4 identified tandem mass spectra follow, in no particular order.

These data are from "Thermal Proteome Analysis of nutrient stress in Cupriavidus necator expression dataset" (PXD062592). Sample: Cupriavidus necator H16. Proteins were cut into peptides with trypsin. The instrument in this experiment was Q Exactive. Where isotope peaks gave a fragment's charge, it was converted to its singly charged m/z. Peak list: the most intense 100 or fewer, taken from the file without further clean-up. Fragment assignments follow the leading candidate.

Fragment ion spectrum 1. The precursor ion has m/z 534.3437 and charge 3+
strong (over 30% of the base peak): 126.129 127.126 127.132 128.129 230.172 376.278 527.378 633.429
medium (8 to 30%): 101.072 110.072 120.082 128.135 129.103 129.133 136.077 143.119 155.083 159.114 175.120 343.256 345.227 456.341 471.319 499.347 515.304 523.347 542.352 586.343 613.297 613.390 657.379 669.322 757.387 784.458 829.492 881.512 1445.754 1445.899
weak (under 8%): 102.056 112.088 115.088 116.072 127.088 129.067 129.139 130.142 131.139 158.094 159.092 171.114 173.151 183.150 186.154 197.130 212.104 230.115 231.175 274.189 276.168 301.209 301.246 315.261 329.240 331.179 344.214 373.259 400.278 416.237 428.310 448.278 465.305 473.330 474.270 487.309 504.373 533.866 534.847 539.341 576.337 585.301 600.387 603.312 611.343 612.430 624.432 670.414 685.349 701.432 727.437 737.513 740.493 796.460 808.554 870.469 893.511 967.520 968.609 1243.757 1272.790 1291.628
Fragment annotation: 126.129 tag reporter, 127.126 tag reporter, 127.132 tag reporter, 230.172 intact tag, 376.278 y(1), 633.429 y(3), 128.129 tag reporter, 128.135 tag reporter, 129.133 tag reporter, 499.347 b(3), 329.240 b(1), 1272.790 y(10), 112.088 immonium R-NH3, 612.430 b(4), 428.310 b(2), 301.246 a(1), 131.139 tag reporter, 231.175 intact tag M+1, 968.609 b(8), 129.139 tag reporter, 130.142 tag reporter, 740.493 b(6)
Hits:
- (tmt)-VVAIAGIDTRK(tmt): 90%
Chemical formula: C66[13C]8H131N17[15N]2O19 | Precursor mass error: +0.9 ppm | Cleavages seen: 7 of 10 | Order taken from the database: A5-G6, I7-D8, T9-R10

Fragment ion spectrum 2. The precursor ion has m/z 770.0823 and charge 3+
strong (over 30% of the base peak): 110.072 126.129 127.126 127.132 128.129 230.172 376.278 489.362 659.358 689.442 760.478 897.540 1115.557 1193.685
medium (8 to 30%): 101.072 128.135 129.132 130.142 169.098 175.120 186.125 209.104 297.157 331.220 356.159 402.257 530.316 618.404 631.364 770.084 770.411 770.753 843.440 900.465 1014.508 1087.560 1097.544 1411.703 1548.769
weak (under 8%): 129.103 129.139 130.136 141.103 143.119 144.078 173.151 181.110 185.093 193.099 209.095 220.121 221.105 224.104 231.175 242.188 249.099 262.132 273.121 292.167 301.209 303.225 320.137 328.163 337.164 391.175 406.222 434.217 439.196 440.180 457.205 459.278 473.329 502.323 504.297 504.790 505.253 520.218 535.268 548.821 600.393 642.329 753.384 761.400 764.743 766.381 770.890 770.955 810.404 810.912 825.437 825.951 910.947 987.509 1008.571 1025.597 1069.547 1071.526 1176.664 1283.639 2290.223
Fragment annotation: 659.358 b(5), 760.478 y(5), 126.129 tag reporter, 127.126 tag reporter, 689.442 y(4), 127.132 tag reporter, 897.540 y(6), 128.129 tag reporter, 1115.557 b(10), 110.072 immonium H, 376.278 y(1), 1193.685 y(9), 230.172 intact tag, 489.362 y(2), 1014.508 b(9), 130.142 tag reporter, 530.316 b(4), 297.157 int(PAQ), 618.404 y(3), 1411.703 b(13), 209.104 int(HA), 1548.769 b(14), 169.098 int(PA), 128.135 tag reporter, 356.159 int(PSGN), 843.440 b(7), 900.465 b(8), 331.220 b(1), 101.072 immonium Q, 1097.544 b(10)-H2O, 402.257 b(2), 1087.560 a(10), 129.132 tag reporter, 631.364 a(5), 770.084 parent^3, 1176.664 y(9)-NH3, 459.278 b(3), 1008.571 y(7)-NH3, 1283.639 b(12), 181.110 int(HA-CO), 1025.597 y(7), 141.103 int(PA-CO), 810.404 b(15)^2, 505.253 int(PAQHA), 504.297 y(7)-H2O^2, 303.225 a(1), 457.205 int(PSGNT), 273.121 int(GNT), 434.217 int(PAQH), 810.912 b(15)^2 M+1, 502.323 a(4), 548.821 y(8)^2, 130.136 tag reporter, 504.790 y(7)-NH3^2, 766.381 b(14)-NH3^2, 185.093 int(PS), 231.175 intact tag M+1, 337.164 int(AQH), 600.393 y(3)-H2O, 129.139 tag reporter
Hits:
- (tmt)-TAGAEPSGNTPAQHAAEIK(tmt): 99%
Chemical formula: C93[13C]8H164N26[15N]2O33 | Precursor mass error: +1.1 ppm | Cleavages seen: 17 of 18 | Order taken from the database: P6-S7

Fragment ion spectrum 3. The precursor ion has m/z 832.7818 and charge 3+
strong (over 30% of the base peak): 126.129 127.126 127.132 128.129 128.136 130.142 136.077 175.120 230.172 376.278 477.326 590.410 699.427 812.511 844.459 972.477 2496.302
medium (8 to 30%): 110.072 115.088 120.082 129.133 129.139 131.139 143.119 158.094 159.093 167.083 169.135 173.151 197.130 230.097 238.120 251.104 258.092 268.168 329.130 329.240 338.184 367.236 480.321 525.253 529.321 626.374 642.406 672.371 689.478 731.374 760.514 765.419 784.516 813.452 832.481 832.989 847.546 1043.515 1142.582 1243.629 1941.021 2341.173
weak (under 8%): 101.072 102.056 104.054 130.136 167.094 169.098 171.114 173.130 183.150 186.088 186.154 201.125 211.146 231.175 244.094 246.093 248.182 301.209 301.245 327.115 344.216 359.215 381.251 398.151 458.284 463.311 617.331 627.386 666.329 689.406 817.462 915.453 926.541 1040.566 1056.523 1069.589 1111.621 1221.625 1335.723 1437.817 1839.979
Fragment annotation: 127.126 tag reporter, 126.129 tag reporter, 812.511 b(6), 127.132 tag reporter, 230.172 intact tag, 699.427 b(5), 128.129 tag reporter, 128.136 tag reporter, 130.142 tag reporter, 972.477 y(9), 175.120 y(1), 129.133 tag reporter, 1043.515 y(10), 672.371 y(6), 129.139 tag reporter, 329.130 int(PC(cam)A), 268.168 int(GLP), 1243.629 y(12), 529.321 b(3), 642.406 b(4), 1142.582 y(11), 131.139 tag reporter, 784.516 a(6), 158.094 y(1)-NH3, 231.175 intact tag M+1, 130.136 tag reporter, 381.251 int(LGLP), 1069.589 b(8), 915.453 y(8), 359.215 b(1), 102.056 immonium E, 458.284 b(2)
Hits:
- (tmt)-EVALGLPC(cam)ALTVAGNEPSLAER: 99%
Chemical formula: C105[13C]4H183N28[15N]O35S | Precursor mass error: -0.8 ppm | Cleavages seen: 14 of 21 | Order taken from the database: P7-C8, A9-L10, N15-E16, P17-E21

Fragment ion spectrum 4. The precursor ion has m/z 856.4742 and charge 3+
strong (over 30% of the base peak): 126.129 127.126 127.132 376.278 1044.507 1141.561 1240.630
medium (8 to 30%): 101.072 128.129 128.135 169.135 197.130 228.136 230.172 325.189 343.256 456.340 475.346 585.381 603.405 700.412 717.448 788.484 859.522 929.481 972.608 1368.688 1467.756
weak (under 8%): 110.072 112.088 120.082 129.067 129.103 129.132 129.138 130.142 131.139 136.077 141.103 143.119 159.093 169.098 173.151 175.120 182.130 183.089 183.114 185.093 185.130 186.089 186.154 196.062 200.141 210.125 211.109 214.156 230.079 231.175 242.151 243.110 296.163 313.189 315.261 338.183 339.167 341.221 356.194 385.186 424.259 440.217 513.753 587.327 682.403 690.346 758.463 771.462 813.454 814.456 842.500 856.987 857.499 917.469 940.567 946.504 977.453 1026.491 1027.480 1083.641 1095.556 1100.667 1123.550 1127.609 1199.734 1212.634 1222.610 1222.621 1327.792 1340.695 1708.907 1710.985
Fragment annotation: 1044.507 b(7), 126.129 tag reporter, 127.126 tag reporter, 376.278 y(1), 127.132 tag reporter, 1141.561 b(8), 1240.630 b(9), 230.172 intact tag, 475.346 y(2), 788.484 y(5), 859.522 y(6), 325.189 int(PVQ), 128.129 tag reporter, 717.448 y(4), 929.481 b(6), 169.135 int(PV-CO), 700.412 b(4), 101.072 immonium Q, 228.136 int(VQ), 585.381 b(3), 1368.688 b(10), 972.608 y(7), 1467.756 b(11), 603.405 y(3), 343.256 b(1), 197.130 int(PV), 456.340 b(2), 128.135 tag reporter, 1026.491 b(7)-H2O, 1100.667 y(8), 214.156 int(QL-CO), 1212.634 a(9), 200.141 int(VQ-CO), 129.132 tag reporter, 1027.480 b(7)-NH3, 1199.734 y(9), 842.500 y(6)-NH3, 356.194 int(QVQ), 1083.641 y(8)-NH3, 242.151 int(QL), 1123.550 b(8)-H2O, 814.456 b(5), 315.261 a(1), 771.462 y(5)-NH3, 243.110 int(NQ), 313.189 int(QLA), 1222.621 b(9)-H2O, 131.139 tag reporter, 424.259 int(PVQV), 130.142 tag reporter, 1708.907 b(13), 682.403 b(4)-H2O, 230.079 int(DN), 341.221 int(VQL), 129.138 tag reporter, 231.175 intact tag M+1, 1327.792 y(10), 186.089 int(AN), 440.217 int(DPVQ), 385.186 int(AANQ), 185.130 int(LA), 1340.695 a(10)
Hits:
- (tmt)-LLEDNDDPVQVQLAANQVK(tmt): 99%
Chemical formula: C106[13C]8H189N27[15N]2O37 | Precursor mass error: -0.0 ppm | Cleavages seen: 18 of 18 | Order taken from the database: none